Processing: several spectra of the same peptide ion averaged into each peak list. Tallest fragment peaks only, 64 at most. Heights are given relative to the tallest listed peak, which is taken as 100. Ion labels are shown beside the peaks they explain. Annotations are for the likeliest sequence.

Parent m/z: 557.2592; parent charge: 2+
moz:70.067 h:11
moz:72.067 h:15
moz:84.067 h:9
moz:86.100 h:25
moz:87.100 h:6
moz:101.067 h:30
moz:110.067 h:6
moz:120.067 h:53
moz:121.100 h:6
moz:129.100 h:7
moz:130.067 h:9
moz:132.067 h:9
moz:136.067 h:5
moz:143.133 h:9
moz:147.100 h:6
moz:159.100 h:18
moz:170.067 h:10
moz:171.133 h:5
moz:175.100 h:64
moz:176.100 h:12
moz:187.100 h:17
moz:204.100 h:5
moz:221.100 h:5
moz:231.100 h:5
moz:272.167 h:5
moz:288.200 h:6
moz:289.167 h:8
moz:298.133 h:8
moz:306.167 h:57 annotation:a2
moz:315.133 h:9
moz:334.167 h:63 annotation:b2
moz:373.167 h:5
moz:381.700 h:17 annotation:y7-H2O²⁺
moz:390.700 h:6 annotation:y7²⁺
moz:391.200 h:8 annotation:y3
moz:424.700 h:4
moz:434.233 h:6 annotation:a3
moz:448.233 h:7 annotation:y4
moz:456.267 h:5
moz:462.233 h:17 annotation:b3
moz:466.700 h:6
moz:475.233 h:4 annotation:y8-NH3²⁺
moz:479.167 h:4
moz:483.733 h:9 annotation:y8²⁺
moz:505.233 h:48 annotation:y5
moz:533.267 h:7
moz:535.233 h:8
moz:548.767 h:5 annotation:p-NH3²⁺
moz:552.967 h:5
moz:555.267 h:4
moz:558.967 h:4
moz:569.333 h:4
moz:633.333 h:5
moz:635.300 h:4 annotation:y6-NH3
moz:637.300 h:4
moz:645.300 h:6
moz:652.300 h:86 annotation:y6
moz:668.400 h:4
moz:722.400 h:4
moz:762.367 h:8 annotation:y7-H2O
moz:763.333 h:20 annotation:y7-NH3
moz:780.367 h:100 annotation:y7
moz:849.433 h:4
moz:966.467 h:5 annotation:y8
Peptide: FWQFGGSER [99%]
Mods: none | Elemental formula: C52H68N14O14 | Theoretical neutral mass: 1112.5039 Da | Stretches of unproven order: S7-R9

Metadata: The sample comes from Rattus norvegicus. Peptides were fragmented with CID.